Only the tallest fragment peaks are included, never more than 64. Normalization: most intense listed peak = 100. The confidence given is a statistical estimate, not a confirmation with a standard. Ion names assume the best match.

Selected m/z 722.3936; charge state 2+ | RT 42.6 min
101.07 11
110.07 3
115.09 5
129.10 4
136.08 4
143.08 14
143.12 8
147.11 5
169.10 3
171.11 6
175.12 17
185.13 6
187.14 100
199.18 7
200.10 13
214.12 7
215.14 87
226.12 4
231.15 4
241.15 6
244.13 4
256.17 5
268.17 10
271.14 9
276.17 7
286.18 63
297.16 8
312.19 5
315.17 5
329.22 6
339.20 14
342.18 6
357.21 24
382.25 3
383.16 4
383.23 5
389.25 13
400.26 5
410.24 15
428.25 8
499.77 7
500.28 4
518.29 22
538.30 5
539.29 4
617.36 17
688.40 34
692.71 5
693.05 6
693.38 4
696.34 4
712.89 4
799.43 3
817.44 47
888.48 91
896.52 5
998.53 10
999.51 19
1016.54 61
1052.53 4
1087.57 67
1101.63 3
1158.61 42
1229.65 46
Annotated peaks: y1 +R 175.12, y2 +T 276.17, y3 +L 389.25, y4 +E 518.29, y5 +V 617.36, y6 +A 688.40, y7 +E 817.44, y8 +A 888.48, y9 +Q 1016.54, y10 +A 1087.57, y11 +A 1158.61, y12 +A 1229.65, b2 +TL 215.14, b3 +A 286.18, b4 +A 357.21, b5 +A 428.25, y7-H2O 799.43, y9-H2O 998.53, y9-NH3 999.51, y9-H2O++ 499.77, b3-H2O 268.17, b4-H2O 339.20, b5-H2O 410.24, b6-H2O 538.30, b6-NH3 539.29, a2 187.14, a4 329.22, a5 400.26, internal-AA-CO 115.09, internal-AA 143.08, internal-AV-CO 143.12, internal-AV 171.11, internal-LA 185.13, internal-AQ 200.10, internal-AAA 214.12, internal-LAA 256.17, internal-AAQ 271.14, internal-AAAQ 342.18, immonium Q 101.07
Rank 1: TLAAAQAEAVELTR
Chance of being right: 0.99
PTMs: none
Molecular formula: C61H106N18O22
Error: -0.2 ppm
Intensity explained: 89%
Organism: Frankia alni
Observed mass: 1442.773 Da

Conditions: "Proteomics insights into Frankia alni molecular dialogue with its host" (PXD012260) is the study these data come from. The sample was sourced from Frankia alni ACN14a. Digestion: trypsin. Spectrometer: Q Exactive.